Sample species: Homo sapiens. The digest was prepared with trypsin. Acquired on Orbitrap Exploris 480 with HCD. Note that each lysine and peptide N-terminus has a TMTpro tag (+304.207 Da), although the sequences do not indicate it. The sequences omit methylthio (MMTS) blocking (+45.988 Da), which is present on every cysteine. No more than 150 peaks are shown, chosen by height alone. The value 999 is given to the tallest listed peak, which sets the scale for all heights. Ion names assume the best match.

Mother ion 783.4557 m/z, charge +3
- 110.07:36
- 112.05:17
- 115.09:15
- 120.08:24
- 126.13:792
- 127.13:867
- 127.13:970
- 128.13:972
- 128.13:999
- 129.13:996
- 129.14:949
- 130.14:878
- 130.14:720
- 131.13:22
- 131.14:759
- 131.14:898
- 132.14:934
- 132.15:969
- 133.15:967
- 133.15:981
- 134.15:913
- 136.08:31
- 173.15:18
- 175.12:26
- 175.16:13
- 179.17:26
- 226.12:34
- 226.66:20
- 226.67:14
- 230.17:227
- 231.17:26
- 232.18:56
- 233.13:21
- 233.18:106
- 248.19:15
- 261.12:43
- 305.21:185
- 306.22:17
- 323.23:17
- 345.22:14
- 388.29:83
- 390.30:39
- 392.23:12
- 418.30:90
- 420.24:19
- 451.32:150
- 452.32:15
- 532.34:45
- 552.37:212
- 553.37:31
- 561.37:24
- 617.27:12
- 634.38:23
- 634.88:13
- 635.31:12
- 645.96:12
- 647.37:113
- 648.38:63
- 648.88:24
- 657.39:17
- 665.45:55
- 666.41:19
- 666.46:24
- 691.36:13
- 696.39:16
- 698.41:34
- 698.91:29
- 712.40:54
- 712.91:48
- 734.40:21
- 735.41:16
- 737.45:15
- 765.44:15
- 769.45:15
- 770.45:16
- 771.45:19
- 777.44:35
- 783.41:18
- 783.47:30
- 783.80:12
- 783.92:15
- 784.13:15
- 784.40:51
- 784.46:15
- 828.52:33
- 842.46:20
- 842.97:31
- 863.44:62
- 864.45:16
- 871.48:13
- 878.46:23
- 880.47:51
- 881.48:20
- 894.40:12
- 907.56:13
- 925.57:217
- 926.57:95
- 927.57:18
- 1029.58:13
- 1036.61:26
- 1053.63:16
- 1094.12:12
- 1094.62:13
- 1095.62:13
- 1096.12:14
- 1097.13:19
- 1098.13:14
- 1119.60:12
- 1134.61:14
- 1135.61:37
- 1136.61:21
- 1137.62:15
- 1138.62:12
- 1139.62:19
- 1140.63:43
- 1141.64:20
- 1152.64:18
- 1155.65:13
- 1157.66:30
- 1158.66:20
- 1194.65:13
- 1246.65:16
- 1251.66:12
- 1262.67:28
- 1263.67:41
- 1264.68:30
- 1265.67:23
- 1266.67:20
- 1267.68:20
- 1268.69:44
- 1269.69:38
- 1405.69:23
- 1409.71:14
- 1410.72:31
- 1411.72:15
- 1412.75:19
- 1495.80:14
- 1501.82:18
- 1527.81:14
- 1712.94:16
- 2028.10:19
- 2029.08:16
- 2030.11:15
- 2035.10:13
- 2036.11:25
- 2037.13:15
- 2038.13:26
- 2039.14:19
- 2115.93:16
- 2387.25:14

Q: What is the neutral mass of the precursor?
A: First m/z − 1.00728, then × 3: 2347.345 Da.

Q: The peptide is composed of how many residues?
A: The peptide has 12 residues.

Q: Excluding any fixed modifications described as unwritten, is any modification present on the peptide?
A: No, none.

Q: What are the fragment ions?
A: y_1 451.32 | y_2 552.37 | y_3 665.45 | y_4 828.52 | y_5 925.57 | y_6 1053.63 | b_1 418.30 | b_2 532.34 | b_3 647.37 | b_4 734.40 | b_5 863.44 | b_7^2 712.40 | b_9^2 842.46 | y_5-18 907.56 | y_6-17 1036.61 | a_1 390.30 | int(SEKQ) 777.44 | immonium Y 136.08 | tag ion 305.21 | reporter 126.13 | reporter 127.13 | reporter 127.13 | reporter 128.13 | reporter 128.13 | reporter 129.13 | reporter 129.14 | reporter 130.14 | reporter 130.14 | reporter 131.13 | reporter 131.14 | reporter 131.14 | reporter 132.14 | reporter 132.15 | reporter 133.15 | reporter 133.15 | reporter 134.15 | tag ion iso1 306.22 | y_1 iso1 452.32 | y_2 iso1 553.37 | b_3 iso1 648.38 | y_3 iso1 666.46 | b_7^2 iso1 712.91 | b_4 iso1 735.41 | b_9^2 iso1 842.97 | b_5 iso1 864.45 | y_5 iso1 926.57 | y_5 iso2 927.57

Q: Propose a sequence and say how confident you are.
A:
- LNDSEKQPYITK - 99%

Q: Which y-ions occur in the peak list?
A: y1, y2, y3, y4, y5 and y6.

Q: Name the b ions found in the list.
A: b1, b2, b3, b4, b5, b7 and b9.

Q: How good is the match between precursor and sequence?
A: Computed m/z 783.4596, giving -4.9 ppm error.